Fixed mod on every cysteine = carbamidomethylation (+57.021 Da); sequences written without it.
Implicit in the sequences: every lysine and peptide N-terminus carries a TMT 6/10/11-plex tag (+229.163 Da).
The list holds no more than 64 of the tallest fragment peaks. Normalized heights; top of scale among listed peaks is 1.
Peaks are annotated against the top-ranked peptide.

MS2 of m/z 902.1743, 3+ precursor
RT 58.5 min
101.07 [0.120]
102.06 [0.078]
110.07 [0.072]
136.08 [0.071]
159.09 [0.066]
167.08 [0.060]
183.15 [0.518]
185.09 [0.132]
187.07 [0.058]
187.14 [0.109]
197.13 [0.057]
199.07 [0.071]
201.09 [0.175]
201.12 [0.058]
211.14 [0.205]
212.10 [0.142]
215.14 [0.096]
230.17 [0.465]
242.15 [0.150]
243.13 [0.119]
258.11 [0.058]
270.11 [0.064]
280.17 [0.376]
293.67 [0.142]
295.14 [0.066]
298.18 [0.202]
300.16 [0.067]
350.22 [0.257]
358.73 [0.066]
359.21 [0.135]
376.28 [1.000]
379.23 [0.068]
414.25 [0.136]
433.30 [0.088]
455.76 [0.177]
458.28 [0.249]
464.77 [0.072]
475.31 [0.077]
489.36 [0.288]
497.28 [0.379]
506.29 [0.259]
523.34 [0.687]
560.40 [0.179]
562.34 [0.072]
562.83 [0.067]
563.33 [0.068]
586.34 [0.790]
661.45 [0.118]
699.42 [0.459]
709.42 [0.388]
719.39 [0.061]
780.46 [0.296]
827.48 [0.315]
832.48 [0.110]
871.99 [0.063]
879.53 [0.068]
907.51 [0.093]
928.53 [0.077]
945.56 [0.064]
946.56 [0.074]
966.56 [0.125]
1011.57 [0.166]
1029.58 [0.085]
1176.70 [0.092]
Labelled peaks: 376.28 (y1), 523.34 (y2), 709.42 (y3), 780.46 (y4), 879.53 (y5), 966.56 (y6), 1176.70 (y8), 359.21 (b1), 458.28 (b2), 586.34 (b3), 699.42 (b4), 827.48 (b5), 928.53 (b6), 1029.58 (b7), 1011.57 (b7-H2O), 183.15 (int. PI-CO), 187.07 (int. EG), 187.14 (int. TI-CO), 197.13 (int. TI-H2O), 201.09 (int. AE), 201.12 (int. IS), 211.14 (int. PI), 215.14 (int. TI), 242.15 (int. QL), 243.13 (int. IE), 258.11 (int. EGA), 280.17 (int. PIS-H2O), 298.18 (int. PIS), 300.16 (int. IEG), 101.07 (immonium Q), 102.06 (immonium E), 159.09 (immonium W), 230.17 (cleaved tag)
Interpretation: EVQLQTTIEGAEPISVAWFK 99%
Chemical formula: C119[13C]8H200N26[15N]2O36
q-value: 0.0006
Source protein: Titin (Ttn, A2ASS6)
Taxon: Mus musculus
Neutral mass: 2703.501 Da

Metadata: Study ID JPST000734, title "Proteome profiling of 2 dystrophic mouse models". Species sampled: Mus musculus. Sample conditions: strain: C57BL/6 background; material: tibialis anterior muscle; health: mixed: healthy and Duchenne muscular dystrophy models; time: 80 weeks of age; multiplexed genotypes: wild type, mdx, mdx52 (3 mice each); fraction: IEF fraction 32. The proteins were cleaved with trypsin. Run on Q Exactive, fragmented with HCD.